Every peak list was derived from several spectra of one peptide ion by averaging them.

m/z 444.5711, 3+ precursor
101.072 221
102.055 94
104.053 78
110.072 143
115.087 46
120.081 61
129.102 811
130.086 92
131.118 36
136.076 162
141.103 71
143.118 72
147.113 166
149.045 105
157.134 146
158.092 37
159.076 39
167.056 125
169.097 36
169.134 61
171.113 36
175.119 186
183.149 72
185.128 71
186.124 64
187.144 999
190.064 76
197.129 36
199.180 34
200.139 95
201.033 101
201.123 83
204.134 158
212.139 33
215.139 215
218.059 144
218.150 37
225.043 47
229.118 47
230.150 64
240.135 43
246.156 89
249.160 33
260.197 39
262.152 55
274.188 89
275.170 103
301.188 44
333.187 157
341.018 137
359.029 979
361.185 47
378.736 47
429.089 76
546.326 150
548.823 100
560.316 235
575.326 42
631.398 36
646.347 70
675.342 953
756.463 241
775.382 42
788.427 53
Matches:
1) GC(cam)ETKPITGLAGK	0.90
Chemical formula: C56H98N16O19S; Monoisotopic mass: 1330.6915 Da; Bond coverage: 6 of 12; Protein: Lipopolysaccharide heptosyltransferase 3 (waaQ, P25742); Position in protein: 226-238; Residues the ladder does not order: G1-C2, E3-K5, P6-I7, T8-L10
Fragment assignments:
imm E 102.06
y1-H2O 129.10
y1-NH3 130.09
y1 147.11
y2-H2O 186.12
a2 190.06
y2 204.13
b2 218.06
y3 275.17
y8^2 378.74
y6 546.33
y11-H2O^2 548.82
y8 756.46

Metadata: Source organism: Escherichia coli. The data were collected using HCD fragmentation.